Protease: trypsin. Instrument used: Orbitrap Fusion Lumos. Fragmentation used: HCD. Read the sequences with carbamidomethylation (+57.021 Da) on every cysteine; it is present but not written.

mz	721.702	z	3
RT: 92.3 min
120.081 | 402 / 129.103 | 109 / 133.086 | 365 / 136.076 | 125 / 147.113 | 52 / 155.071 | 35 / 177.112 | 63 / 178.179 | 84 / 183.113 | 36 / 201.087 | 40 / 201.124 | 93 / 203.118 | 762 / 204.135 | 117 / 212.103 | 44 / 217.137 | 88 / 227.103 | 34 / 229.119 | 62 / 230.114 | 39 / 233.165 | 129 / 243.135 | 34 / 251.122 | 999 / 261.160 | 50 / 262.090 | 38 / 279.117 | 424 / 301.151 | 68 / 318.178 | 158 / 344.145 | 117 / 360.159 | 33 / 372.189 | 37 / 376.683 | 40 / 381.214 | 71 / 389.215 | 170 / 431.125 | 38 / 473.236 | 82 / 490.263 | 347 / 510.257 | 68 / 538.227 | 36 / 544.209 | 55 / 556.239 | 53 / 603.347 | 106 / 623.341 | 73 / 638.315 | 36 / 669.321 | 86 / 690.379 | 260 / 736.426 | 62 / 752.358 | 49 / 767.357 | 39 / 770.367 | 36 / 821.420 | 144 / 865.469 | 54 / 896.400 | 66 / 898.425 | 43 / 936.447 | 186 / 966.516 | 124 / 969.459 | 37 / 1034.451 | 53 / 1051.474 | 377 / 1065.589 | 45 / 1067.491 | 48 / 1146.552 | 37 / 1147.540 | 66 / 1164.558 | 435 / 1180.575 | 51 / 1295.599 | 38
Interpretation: DPNGTALTQAEVTELIEYAK - 90%
Calculated mass: 2162.0743 Da | Backbone bonds with an ion: 13 of 19 | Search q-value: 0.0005 | Stretches of unproven order: D1-A6, Y18-A19
Identified fragments: 136.076 immonium Y, 966.516 y8+, 129.103 y1-H2O+, 201.124 y2-NH3+, 669.321 b7+, 623.341 y5+, 381.214 y3+, 510.257 y4+, 736.426 y6+, 865.469 y7+, 556.239 b6+, 147.113 y1+, 752.358 b8-H2O+, 1065.589 y9+, 898.425 b9+, 969.459 b10+, 770.367 b8+, 538.227 b6-H2O+